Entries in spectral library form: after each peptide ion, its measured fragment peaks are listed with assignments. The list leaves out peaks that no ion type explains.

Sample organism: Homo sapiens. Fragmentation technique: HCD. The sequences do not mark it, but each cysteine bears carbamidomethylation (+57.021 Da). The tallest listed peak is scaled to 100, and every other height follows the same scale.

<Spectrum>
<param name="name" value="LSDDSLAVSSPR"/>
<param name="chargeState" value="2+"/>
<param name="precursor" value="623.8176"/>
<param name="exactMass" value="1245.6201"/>
<mzs>171.112 173.128 175.119 201.123 203.065 255.144 272.172 298.139 316.151 318.094 359.203 431.176 446.235 500.198 518.207 545.303 616.340 729.424 816.458 931.483 1046.508 1133.541</mzs>
<intensities>9 73 26 58 11 11 14 12 10 16 18 11 57 11 11 58 100 34 35 22 51 37</intensities>
<annotation>"int(AV)" "a2+" "y1+" "b2+" "int(SD)" "y2-NH3+" "y2+" "b3-H2O+" "b3+" "int(SDD)" "y3+" "b4+" "y4+" "b5-H2O+" "b5+" "y5+" "y6+" "y7+" "y8+" "y9+" "y10+" "y11+"</annotation>
</Spectrum>
Assignment confidence: 99%